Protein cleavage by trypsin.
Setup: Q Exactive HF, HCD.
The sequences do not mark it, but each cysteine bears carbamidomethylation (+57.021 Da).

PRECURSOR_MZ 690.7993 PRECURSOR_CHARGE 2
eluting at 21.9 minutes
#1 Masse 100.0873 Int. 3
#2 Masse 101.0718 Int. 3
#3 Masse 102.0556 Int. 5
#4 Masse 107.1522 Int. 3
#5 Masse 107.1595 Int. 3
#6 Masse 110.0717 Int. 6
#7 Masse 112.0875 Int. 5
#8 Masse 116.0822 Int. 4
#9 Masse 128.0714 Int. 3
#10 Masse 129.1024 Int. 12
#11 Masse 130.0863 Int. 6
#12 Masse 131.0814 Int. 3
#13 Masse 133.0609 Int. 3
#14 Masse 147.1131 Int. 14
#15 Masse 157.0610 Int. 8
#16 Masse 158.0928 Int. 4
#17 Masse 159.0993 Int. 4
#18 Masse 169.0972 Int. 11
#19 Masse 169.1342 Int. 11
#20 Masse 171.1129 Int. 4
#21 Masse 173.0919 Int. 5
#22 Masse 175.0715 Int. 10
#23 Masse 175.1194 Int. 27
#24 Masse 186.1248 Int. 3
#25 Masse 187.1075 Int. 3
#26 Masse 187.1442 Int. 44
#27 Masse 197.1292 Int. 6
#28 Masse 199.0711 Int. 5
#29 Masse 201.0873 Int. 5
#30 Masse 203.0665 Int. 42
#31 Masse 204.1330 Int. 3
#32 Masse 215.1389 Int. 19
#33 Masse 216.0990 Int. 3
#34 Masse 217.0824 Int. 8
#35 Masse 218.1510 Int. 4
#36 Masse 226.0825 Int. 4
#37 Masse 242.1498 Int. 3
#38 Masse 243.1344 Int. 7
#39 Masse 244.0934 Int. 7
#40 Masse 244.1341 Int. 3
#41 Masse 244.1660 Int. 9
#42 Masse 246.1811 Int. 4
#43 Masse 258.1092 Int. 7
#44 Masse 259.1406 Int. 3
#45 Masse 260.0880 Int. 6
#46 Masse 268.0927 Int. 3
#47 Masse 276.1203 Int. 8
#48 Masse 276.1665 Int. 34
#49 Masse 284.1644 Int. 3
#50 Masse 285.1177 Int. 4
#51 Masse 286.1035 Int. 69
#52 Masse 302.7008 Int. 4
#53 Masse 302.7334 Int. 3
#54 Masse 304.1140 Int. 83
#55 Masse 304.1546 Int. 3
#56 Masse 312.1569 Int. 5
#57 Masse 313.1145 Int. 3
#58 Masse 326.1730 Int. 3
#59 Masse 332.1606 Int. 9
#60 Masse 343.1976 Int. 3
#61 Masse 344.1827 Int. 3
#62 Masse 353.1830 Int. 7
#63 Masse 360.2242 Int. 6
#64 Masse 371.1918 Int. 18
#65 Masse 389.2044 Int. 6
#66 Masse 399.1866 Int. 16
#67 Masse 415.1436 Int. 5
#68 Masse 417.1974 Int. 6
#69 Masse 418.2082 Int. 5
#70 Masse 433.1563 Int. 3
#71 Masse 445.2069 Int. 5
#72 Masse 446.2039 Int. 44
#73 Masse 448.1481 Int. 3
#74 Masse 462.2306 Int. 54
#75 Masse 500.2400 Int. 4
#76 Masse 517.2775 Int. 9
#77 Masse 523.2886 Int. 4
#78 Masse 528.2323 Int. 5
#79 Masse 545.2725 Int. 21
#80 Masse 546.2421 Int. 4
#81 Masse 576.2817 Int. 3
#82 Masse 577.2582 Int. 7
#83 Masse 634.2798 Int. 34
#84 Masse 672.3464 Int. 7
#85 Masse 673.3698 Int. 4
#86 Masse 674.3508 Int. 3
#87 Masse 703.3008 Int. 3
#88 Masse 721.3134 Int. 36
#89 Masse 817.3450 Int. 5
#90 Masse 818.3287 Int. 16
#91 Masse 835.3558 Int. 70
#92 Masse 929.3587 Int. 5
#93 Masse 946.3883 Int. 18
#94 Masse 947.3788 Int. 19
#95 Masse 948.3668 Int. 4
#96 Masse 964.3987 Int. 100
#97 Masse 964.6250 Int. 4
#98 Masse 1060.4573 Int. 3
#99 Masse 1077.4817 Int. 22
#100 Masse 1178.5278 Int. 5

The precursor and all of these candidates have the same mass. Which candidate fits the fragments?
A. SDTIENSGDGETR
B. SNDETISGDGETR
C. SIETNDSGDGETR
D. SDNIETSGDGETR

A, peptide SDTIENSGDGETR. Matched b and y ions by option: 14 for A, 6 for B, 6 for C and 8 for D.

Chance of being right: 99%
Fragment assignments: 964.3987 y9; 304.1140 b3; 835.3558 y8; 286.1035 b3-H2O; 462.2306 y4; 187.1442 TI-CO internal; 203.0665 b2; 721.3134 y7; 276.1665 y2; 634.2798 y6; 175.1194 y1; 1077.4817 y10; 215.1389 TI internal; 947.3788 y9-NH3; 946.3883 y9-H2O; 399.1866 b4-H2O; 818.3287 y8-NH3; 175.0715 a2; 217.0824 DT internal; 276.1203 a3; 243.1344 IE internal; 577.2582 y5; 244.0934 EN internal; 389.2044 a4; 260.0880 SGD internal; 417.1974 b4; 197.1292 TI-H2O internal; 528.2323 b5-H2O; 445.2069 y4-NH3; 817.3450 y8-H2O; 199.0711 DT-H2O internal; 112.0875 imm. R-NH3; 102.0556 imm. E; 1178.5278 y11; 226.0825 EN-H2O internal; 158.0928 y1-NH3; 546.2421 b5; 326.1730 TIE-H2O internal; 1060.4573 y10-NH3; 344.1827 TIE internal; 216.0990 EN-CO internal; 259.1406 y2-NH3; 703.3008 y7-H2O